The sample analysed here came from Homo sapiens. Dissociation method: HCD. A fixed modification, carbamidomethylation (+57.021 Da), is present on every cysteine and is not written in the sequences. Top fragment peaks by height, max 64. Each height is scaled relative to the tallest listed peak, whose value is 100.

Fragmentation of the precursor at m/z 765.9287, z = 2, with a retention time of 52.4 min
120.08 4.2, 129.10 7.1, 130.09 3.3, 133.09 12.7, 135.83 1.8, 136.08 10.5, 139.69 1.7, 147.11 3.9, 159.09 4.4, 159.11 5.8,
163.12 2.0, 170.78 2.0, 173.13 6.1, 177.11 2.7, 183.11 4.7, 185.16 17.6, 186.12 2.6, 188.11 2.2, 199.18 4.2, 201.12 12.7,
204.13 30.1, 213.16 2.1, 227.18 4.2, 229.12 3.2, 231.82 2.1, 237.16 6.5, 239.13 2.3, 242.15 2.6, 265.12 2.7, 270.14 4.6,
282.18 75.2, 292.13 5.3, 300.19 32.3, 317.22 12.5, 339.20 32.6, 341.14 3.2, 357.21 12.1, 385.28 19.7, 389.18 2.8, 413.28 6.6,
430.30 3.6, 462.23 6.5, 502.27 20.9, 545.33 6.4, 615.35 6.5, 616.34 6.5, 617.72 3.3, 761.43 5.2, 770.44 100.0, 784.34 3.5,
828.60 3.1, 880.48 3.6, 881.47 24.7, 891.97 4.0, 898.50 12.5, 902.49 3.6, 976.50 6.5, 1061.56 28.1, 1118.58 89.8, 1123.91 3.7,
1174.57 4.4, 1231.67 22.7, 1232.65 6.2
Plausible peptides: {"ISVIGYQPQDLLGK": "99%"}
Modifications: none
Theoretical neutral mass: 1529.8453 Da
Mass error: -1.6 ppm
Intensity explained: 79%
From protein: Aryl hydrocarbon receptor nuclear translocator 2 (ARNT2, Q9HBZ2)
Location: 355-368
Order taken from the database: I1-S2, P8-Q9
Fragment assignments:
| m/z | ion |
|---|---|
| 129.10 | y1-H2O |
| 130.09 | y1-NH3 |
| 136.08 | Imm-Y |
| 147.11 | y1 |
| 173.13 | a2 |
| 183.11 | b2-H2O |
| 185.16 | internal VI-CO |
| 186.12 | y2-H2O |
| 199.18 | internal LL-CO |
| 201.12 | b2 |
| 204.13 | y2 |
| 213.16 | internal VI |
| 227.18 | internal LL |
| 229.12 | internal DL |
| 282.18 | b3-H2O |
| 292.13 | internal YQ |
| 300.19 | b3 |
| 317.22 | y3 |
| 341.14 | internal PQD |
| 357.21 | internal SVIG |
| 385.28 | a4 |
| 389.18 | internal YQP |
| 413.28 | b4 |
| 430.30 | y4 |
| 462.23 | internal IGYQ |
| 545.33 | y5 |
| 615.35 | b6-H2O |
| 616.34 | y11++ |
| 761.43 | b7 |
| 770.44 | y7 |
| 881.47 | y8-NH3 |
| 898.50 | y8 |
| 1061.56 | y9 |
| 1118.58 | y10 |
| 1231.67 | y11 |